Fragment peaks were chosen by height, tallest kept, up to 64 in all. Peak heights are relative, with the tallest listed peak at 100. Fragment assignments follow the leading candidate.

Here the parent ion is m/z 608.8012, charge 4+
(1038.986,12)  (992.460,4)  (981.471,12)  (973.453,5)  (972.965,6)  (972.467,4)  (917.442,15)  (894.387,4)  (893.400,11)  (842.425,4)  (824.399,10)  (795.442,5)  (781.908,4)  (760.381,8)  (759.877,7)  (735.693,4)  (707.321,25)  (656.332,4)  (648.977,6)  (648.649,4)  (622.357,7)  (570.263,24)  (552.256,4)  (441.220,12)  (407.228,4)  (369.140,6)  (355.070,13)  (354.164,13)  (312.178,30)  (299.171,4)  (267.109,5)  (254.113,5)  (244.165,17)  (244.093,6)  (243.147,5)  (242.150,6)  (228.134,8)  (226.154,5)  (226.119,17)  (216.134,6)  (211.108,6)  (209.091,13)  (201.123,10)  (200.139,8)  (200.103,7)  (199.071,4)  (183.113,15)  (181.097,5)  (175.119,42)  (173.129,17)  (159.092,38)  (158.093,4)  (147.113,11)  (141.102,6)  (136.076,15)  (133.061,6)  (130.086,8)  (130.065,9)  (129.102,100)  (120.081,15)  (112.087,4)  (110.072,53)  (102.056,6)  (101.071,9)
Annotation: y1 +R (175.12) | y2 +H (312.18) | y3 +E (441.22) | y4 +E (570.26) | y5 +H (707.32) | y5^2+ (354.16) | y6 +W (893.40) | y7 +V (992.46) | y11^2+ (759.88) | y12^2+ +E (824.40) | y13^2+ +W (917.44) | y14^2+ +Q (981.47) | y15^2+ +D (1038.99) | y16^3+ +K (735.69) | b2 +LN (228.13) | y1-17 (158.09) | y4-18 (552.26) | y14-18^2+ (972.47) | y14-17^2+ (972.97) | b2-17 (211.11) | a2 (200.14) | internal IQ (242.15) | internal NK (243.15) | internal DQ (244.09) | internal HE (267.11) | Q immonium (101.07) | E immonium (102.06) | H immonium (110.07) | R-17 immonium (112.09) | W immonium (159.09) | y11^2+ isotope (760.38)
Likeliest peptide: LNKDQWEERIQVWHEEHR (0.99)
Modified residues: none | Precursor error: -1.0 ppm | Bonds covered: 13 of 17 | From protein: Moesin (MSN, P26038) | Organism: Homo sapiens | Measured neutral mass: 2431.176 Da

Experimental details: Organism(s): Homo sapiens. Sample details: material: peripheral blood mononuclear cells; treatment: inflammatory stimulation; extract: cytoplasmic protein fraction; method: Q Exactive, shotgun LC-MS/MS. The protease here was trypsin. Fragment ions were generated by HCD.